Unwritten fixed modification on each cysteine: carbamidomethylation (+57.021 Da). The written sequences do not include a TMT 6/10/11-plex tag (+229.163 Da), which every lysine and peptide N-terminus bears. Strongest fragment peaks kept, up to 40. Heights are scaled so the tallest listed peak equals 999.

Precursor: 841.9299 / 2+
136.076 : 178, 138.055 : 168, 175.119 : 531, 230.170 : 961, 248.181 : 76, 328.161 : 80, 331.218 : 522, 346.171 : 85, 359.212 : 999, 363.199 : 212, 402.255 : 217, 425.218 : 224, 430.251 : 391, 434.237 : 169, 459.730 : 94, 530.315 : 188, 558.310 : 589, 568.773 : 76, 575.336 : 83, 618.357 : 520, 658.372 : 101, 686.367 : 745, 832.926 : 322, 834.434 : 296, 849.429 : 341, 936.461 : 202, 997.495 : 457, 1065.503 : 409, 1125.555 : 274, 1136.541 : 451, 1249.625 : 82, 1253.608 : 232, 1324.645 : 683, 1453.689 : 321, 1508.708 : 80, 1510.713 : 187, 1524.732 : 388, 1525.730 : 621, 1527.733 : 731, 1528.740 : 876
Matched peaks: 175.12 [y(1) +R] | 363.20 [y(3) +ST] | 434.24 [y(4) +A] | 618.36 [y(6) +AL] | 834.43 [y(8) +SE] | 997.50 [y(9) +Y] | 1125.56 [y(10) +Q] | 1253.61 [y(11) +Q] | 1324.65 [y(12) +A] | 359.21 [b(1) +E] | 430.25 [b(2) +A] | 558.31 [b(3) +Q] | 686.37 [b(4) +Q] | 849.43 [b(5) +Y] | 936.46 [b(6) +S] | 1065.50 [b(7) +E] | 1136.54 [b(8) +A] | 1249.63 [b(9) +L] | 346.17 [y(3)-NH3] | 331.22 [a(1)] | 402.26 [a(2)] | 530.32 [a(3)] | 658.37 [a(4)] | 832.93 [precursor-H2O^2] | 328.16 [int AQQ] | 136.08 [Y immonium] | 230.17 [tag ion]
Interpretation: EAQQYSEALASTR (firm)
PTMs: only the fixed ones | Calculated monoisotopic mass: 1681.8474 Da | Precursor mass error: -1.3 ppm | Explained intensity: 72% | Cleavages seen: 11 of 12 | Protein match: Golgi-associated plant pathogenesis-related protein 1 (GLIPR2, Q9H4G4) | Protein positions: 38-50 | Protein's organism: Homo sapiens | Precursor neutral mass: 1681.845 Da

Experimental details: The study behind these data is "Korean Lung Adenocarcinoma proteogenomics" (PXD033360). The sample analysed here came from Homo sapiens. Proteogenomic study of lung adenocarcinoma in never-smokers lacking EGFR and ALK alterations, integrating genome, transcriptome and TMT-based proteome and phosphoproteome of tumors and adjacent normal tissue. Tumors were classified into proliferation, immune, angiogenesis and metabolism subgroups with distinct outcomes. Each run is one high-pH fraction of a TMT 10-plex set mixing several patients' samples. enzyme=trypsin. Instrument = Q Exactive; fragmentation = HCD.